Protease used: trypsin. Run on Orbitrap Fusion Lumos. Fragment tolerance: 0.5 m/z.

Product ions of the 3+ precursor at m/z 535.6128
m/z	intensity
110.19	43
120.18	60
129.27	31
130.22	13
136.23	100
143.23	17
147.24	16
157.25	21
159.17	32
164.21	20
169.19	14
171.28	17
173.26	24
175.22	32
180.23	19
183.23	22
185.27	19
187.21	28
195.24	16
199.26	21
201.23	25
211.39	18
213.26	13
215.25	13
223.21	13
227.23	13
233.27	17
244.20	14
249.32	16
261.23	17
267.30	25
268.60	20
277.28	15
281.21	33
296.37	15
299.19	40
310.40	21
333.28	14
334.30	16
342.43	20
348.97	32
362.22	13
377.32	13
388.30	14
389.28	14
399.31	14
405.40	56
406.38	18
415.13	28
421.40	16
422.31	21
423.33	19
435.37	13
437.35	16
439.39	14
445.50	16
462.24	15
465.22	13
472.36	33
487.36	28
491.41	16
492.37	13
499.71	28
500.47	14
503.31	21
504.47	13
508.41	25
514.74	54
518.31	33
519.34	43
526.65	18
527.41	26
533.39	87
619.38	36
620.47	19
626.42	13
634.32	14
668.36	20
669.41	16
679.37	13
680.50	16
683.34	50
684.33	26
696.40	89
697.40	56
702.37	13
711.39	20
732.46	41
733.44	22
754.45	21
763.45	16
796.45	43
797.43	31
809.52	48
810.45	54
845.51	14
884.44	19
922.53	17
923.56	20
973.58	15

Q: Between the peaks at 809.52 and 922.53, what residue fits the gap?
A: Gap: 113.01 | Match: leucine or isoleucine (L/I) | Residue mass: 113.08

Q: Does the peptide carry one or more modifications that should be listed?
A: Yes, the peptide carries oxidation on M9.

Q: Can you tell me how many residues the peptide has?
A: Its length is 13 residues.

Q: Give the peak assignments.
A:
175.22 → y1+ +R
439.39 → y3+ +TY
683.34 → y5+ +M[Oxidation]P
796.45 → y6+ +L
195.24 → b2+ +HG
533.39 → b5+ +PLQ
267.30 → b5++
696.40 → b6+ +Y
348.97 → b6++
809.52 → b7+ +L
405.40 → b7++
922.53 → b8+ +L
634.32 → b11++ +M[Oxidation]PT
422.31 → y3-NH3+
377.32 → a4+
110.19 → immonium H
136.23 → immonium Y
684.33 → y5+ iso1

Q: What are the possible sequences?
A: HGPLQYLLM[Oxidation]PTYR
ID confidence: 0.99
Alternative assignments: -

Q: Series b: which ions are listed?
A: b2, b5, b6, b7, b8 and b11.

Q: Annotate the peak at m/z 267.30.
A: What appears at m/z 267.30 is b5++, namely the first 5 residues (HGPLQ), charge 2+.

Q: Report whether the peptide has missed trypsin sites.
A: No missed cleavages.

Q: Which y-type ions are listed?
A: y1, y3, y5 and y6.